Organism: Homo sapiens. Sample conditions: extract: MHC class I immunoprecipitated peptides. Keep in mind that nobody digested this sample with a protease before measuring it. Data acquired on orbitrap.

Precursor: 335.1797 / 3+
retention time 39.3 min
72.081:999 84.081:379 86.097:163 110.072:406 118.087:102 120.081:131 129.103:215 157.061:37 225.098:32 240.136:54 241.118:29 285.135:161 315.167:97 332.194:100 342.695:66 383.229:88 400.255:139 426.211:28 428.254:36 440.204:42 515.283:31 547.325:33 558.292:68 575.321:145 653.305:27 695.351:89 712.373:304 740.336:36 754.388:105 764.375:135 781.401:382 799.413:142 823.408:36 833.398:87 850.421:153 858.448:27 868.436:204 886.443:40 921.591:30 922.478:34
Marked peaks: 118.09 y1 +V | 315.17 b3 +KEG | 428.25 b4 +I | 575.32 b5 +F | 712.37 b6 +H | 799.41 b7 +S | 886.44 b8 +S | 240.14 b2-H2O | 241.12 b2-NH3 | 558.29 b5-NH3 | 695.35 b6-NH3 | 781.40 b7-H2O | 868.44 b8-H2O | 400.26 a4 | 547.33 a5 | 858.45 a8 | 225.10 internal-HS | 285.14 internal-FH | 72.08 Imm-V | 84.08 Imm-K-NH3 | 86.10 Imm-L/I | 110.07 Imm-H | 120.08 Imm-F
Candidate: KEGIFHSSV
Probability correct: 99%
Next best: none
Elemental formula: C45H70N12O14
Calculated mass: 1002.5134 Da
Protein match: Pro-interleukin-16 (IL16, Q14005)
Location: 53-61
Organism: Homo sapiens
Observed mass: 1002.517 Da